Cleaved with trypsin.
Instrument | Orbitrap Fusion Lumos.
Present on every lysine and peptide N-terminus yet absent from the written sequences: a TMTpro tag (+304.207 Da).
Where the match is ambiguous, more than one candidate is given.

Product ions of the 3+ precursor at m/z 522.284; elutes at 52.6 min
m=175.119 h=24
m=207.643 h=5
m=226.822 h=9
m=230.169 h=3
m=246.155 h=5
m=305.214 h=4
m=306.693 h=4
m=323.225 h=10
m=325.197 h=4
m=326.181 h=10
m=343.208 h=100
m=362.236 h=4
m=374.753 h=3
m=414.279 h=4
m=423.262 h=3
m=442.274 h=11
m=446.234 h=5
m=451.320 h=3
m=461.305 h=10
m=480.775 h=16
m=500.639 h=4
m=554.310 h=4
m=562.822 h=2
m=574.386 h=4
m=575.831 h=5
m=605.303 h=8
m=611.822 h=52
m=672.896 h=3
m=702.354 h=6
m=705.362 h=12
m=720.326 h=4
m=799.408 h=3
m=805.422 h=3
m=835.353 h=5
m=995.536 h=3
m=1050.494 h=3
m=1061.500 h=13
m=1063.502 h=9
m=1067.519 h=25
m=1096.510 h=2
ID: GVIRDDFDPAR
Reliability: secure, 99%
Modifications: only the fixed ones; Elemental formula: C62[13C]7H110N18[15N]2O21; Theoretical neutral mass: 1563.8330 Da; Share of listed intensity explained: 63%; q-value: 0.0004; Measured neutral mass: 1563.830 Da; Residues the ladder does not order: none
Peak identities: {"y3": 343.208, "b8^2": 611.822, "y1": 175.119, "b6^2": 480.775, "y3-NH3": 326.181, "b2": 461.305, "y5": 605.303, "y7": 835.353, "y2": 246.155, "y3-H2O": 325.197, "b3": 574.386, "y6": 720.326, "whole tag": 305.214, "b7^2": 554.310, "b1": 362.236, "b5^2": 423.262}